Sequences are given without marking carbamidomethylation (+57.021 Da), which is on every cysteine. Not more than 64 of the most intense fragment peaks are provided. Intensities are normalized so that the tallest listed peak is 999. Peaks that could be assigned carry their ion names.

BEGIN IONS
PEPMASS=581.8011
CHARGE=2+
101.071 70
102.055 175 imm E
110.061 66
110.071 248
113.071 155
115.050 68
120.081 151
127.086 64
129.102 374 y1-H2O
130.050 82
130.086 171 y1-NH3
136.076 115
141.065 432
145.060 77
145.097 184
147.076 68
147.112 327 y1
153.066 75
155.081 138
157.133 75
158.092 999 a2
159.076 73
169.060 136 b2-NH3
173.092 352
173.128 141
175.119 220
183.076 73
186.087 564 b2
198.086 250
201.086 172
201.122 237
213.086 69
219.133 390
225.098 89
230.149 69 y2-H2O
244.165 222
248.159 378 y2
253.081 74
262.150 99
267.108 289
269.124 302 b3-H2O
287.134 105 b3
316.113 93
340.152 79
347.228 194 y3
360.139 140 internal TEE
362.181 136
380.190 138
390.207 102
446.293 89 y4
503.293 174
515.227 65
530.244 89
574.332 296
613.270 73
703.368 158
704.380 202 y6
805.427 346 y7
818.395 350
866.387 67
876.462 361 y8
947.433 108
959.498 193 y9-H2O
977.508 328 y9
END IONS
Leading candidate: NATATEEVVTK
Match probability: 99%
Modifications: none
Precursor error: -0.1 ppm
Bond coverage: 8 of 10
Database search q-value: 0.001
From protein: ATP synthase subunit d, mitochondrial (DASC09_022570, A0AAV5QJF3)
Position in protein: 102-112
Termini: one end was not made by the enzyme

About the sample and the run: Sample source (organism): Saccharomycopsis capsularis. Sample details: strain: NRRL Y-17639; genotype: wild type; material: cells; medium: YPD agar; time: vegetative growth, 3 days. The sample was digested using trypsin. Source instrument: Q Exactive. Peaks come from MaxQuant's processed lists, in which most multiply charged fragments are given as 1+.